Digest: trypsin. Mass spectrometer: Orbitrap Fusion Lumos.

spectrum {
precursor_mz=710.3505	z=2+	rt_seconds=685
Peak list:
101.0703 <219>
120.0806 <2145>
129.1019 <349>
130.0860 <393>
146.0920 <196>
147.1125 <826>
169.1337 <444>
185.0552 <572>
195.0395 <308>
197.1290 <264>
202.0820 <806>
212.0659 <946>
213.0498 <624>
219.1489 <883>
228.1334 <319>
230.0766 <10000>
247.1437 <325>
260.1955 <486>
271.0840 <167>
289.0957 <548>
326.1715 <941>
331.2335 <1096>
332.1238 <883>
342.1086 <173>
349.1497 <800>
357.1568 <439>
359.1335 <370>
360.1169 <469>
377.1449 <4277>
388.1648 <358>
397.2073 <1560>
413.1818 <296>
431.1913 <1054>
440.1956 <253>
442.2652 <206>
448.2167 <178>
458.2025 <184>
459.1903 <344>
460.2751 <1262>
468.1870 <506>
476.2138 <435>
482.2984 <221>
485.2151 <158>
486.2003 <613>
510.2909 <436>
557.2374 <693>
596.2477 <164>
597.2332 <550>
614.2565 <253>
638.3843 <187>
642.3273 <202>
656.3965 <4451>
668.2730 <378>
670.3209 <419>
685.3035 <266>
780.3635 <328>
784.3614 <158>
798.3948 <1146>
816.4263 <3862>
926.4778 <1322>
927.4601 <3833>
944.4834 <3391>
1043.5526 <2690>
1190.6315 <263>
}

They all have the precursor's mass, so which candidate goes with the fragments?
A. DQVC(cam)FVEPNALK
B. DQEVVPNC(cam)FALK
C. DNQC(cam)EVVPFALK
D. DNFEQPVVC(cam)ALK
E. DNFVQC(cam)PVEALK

E, peptide DNFVQC(cam)PVEALK. Ion matches (b and y): 3 for A, 3 for B, 5 for C, 7 for D and 12 for E.

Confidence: 0.99
Peak annotations: 101.0703 imm Q; 120.0806 imm F; 129.1019 y1-H2O; 130.0860 y1-NH3; 147.1125 y1; 169.1337 int. PV-CO; 197.1290 int. PV; 202.0820 a2; 212.0659 b2-H2O; 213.0498 b2-NH3; 219.1489 int. FV-CO; 228.1334 int. VQ; 230.0766 b2; 247.1437 int. FV; 260.1955 y2; 289.0957 int. QC(cam); 326.1715 int. PVE; 331.2335 y3; 349.1497 a3; 357.1568 int. C(cam)PV; 359.1335 b3-H2O; 360.1169 b3-NH3; 377.1449 b3; 388.1648 int. VQC(cam); 397.2073 int. PVEA; 442.2652 y4-H2O; 448.2167 a4; 458.2025 b4-H2O; 459.1903 b4-NH3; 460.2751 y4; 476.2138 b4; 485.2151 int. VQC(cam)P; 486.2003 int. C(cam)PVE; 510.2909 int. PVEAL; 638.3843 y6-H2O; 656.3965 y6; 816.4263 y7; 926.4778 y8-H2O; 927.4601 y8-NH3; 944.4834 y8; 1043.5526 y9; 1190.6315 y10